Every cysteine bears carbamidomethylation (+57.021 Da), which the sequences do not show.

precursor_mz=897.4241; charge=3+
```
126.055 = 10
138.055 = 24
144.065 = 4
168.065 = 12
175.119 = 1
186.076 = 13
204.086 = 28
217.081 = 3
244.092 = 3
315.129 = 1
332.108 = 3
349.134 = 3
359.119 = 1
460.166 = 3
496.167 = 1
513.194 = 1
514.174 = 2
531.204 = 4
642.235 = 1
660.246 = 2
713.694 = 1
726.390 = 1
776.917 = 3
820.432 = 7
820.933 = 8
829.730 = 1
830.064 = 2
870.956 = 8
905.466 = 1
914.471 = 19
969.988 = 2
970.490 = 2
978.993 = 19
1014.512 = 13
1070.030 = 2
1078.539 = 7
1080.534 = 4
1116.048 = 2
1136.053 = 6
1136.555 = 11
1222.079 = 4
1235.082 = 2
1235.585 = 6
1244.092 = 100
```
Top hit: TDDQAESTSTTTATTSATSRVTVR + O-linked sugar of composition HexNAc1 (+203.079 Da) (site open)
Probability correct: 90%
Measured neutral mass: 2689.250 Da
Matched peaks:
mz,ion
138.06,HexNAc fragment oxonium
144.07,HexNAc fragment oxonium
168.07,HexNAc-2H2O oxonium
175.12,y1
186.08,HexNAc-H2O oxonium
204.09,HexNAc oxonium
217.08,b2
244.09,int(DQ)
315.13,int(DQA)
332.11,b3
359.12,int(DDQ)
460.17,b4
513.19,b5-H2O
514.17,b5-NH3
531.20,b5
642.24,b6-H2O
660.25,b6
726.39,y14 2+
776.92,y15 2+
820.43,y16 2+
820.93,y16 2+ M+1
829.73,Y0 3+
830.06,Y0 3+ M+1
870.96,y17 2+
905.47,y18-H2O 2+
914.47,y18 2+
969.99,y19-H2O 2+
970.49,y19-H2O 2+ M+1
978.99,y19 2+
1014.51,y20 2+
1070.03,y21-NH3 2+
1078.54,y21 2+
1136.05,y22 2+
1136.56,y22 2+ M+1
1244.09,Y0 2+

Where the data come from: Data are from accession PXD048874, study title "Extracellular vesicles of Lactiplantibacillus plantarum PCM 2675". The proteins underwent trypsin digestion. Spectra were acquired on Q Exactive HF.